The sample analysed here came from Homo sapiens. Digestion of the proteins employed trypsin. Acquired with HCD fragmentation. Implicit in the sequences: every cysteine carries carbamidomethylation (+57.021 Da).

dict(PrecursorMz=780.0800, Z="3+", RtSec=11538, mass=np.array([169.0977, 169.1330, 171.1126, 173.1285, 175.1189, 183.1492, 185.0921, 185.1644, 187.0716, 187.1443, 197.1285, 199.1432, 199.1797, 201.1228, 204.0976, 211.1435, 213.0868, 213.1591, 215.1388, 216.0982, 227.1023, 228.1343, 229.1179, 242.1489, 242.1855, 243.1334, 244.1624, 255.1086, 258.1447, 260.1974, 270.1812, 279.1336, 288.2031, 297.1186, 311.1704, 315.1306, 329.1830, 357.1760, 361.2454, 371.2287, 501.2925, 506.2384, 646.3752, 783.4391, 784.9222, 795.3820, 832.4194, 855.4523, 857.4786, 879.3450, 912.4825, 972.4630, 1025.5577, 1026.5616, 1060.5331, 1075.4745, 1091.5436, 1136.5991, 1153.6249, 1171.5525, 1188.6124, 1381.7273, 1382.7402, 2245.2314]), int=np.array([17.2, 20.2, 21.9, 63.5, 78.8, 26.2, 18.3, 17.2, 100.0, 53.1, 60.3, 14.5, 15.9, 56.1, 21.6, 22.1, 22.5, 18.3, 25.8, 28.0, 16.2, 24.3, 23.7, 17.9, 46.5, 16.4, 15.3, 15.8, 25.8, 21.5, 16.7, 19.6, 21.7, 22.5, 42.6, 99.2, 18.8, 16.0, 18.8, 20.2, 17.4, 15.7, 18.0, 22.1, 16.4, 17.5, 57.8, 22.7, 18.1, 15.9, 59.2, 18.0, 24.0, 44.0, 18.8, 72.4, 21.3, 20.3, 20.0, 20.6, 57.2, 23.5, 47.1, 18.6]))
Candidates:
#1 DAQLSLNTLDLQLEHGDITLK selected as M+1 (prob. 80%)
#2 DAQLSLN[Deamidated]TLDLQLEHGDITLK (prob. 5%)
Species: Homo sapiens | Observed mass: 2337.218 Da (M+1 peak)
Peak identities (top candidate):
- y2, 260.1974
- y3, 361.2454
- y6, 646.3752
- y7, 783.4391
- y8, 912.4825
- y9, 1025.5577
- y10, 1153.6249
- y12, 1381.7273
- y15 2+, 855.4523
- b2, 187.0716
- b3, 315.1306
- y2-H2O, 242.1855
- y10-NH3, 1136.5991
- b3-H2O, 297.1186
- QLS-H2O internal, 311.1704
- QLS internal, 329.1830
- DLQ internal, 357.1760
- y9 M+1, 1026.5616
- y12 M+1, 1382.7402